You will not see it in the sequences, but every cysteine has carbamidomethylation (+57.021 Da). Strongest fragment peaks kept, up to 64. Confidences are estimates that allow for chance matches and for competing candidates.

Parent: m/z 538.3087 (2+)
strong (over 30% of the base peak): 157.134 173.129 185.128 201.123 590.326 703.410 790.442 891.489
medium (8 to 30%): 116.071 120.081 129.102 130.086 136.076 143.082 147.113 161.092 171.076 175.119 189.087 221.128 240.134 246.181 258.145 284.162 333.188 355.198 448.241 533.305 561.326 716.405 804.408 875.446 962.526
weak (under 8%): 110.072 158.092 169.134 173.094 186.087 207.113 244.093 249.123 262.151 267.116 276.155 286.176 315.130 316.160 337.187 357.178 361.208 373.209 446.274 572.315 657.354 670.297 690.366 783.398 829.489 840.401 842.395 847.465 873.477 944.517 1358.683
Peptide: LATSLGSLASR (prob. 0.99)
Mods: none | Monoisotopic mass: 1074.6033 Da | Mass error: -0.4 ppm | Matched intensity: 62% | Cleavages seen: 10 of 10 | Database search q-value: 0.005 | Observed mass: 1074.603 Da | Cleavage: one end was not made by the enzyme | Stretches of unproven order: none
Interpreted peaks: a2 (157.134) | y1-17 (158.092) | internal TS-28 (161.092) | internal TS-18 (171.076) | internal AT (173.094) | internal SL-28 (173.129) | y1 (175.119) | b2 (185.128) | internal TS (189.087) | internal SL (201.123) | internal SLG-18 (240.134) | internal SLG (258.145) | y2 (262.151) | b3 (286.176) | y3-17 (316.160) | y3 (333.188) | b4-18 (355.198) | b4 (373.209) | y4 (446.274) | y5 (533.305) | y6-18 (572.315) | y6 (590.326) | y7 (703.410) | y8 (790.442) | y9-18 (873.477) | y9 (891.489) | y10-18 (944.517) | y10 (962.526)

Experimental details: Organisms in this study: Spodoptera frugiperda and Trichoplusia ni. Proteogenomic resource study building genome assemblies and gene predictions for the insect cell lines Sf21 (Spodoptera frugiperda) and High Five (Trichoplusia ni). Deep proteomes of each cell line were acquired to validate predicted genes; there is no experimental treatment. Sample details: strain: Sf21; material: cells; extract: tryptic peptides, high pH reversed-phase prefractionated; method: MaxQuant Andromeda peak list, HCD FTMS. Protease: trypsin. Note that fragments of known charge are reported as if singly charged.